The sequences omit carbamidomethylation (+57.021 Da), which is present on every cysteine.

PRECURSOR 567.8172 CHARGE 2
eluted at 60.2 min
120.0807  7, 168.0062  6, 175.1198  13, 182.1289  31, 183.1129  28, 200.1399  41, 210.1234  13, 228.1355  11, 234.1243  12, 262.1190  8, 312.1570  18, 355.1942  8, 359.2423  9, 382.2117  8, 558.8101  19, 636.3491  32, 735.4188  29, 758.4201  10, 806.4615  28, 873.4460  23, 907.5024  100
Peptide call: QVTAVNYLAR, probability 99%
Modified residues: none; Monoisotopic mass: 1133.6193 Da; Bond coverage: 6 of 9; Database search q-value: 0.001; Source protein: Urocanate hydratase (BV898_00874, A0A1W0XCF5); Protein positions: 384-393; Species: Hypsibius exemplaris; Measured neutral mass: 1133.620 Da; Residues whose order the peaks leave open: Q1-V2, N6-Y7, L8-A9
Identified fragments: 175.1198 = y1 | 200.1399 = a2 | 210.1234 = b2-H2O | 228.1355 = b2 | 312.1570 = b3-NH3 | 359.2423 = y3 | 382.2117 = b4-H2O | 558.8101 = prec-H2O^2 | 636.3491 = y5 | 735.4188 = y6 | 806.4615 = y7 | 907.5024 = y8

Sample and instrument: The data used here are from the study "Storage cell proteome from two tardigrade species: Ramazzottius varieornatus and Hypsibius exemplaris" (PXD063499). The study covers Ramazzottius varieornatus and Hypsibius exemplaris. Experimental condition: material: storage cells; treatment: starved 48 h. Protease: trypsin. Instrument and fragmentation method: Orbitrap Exploris 480, HCD.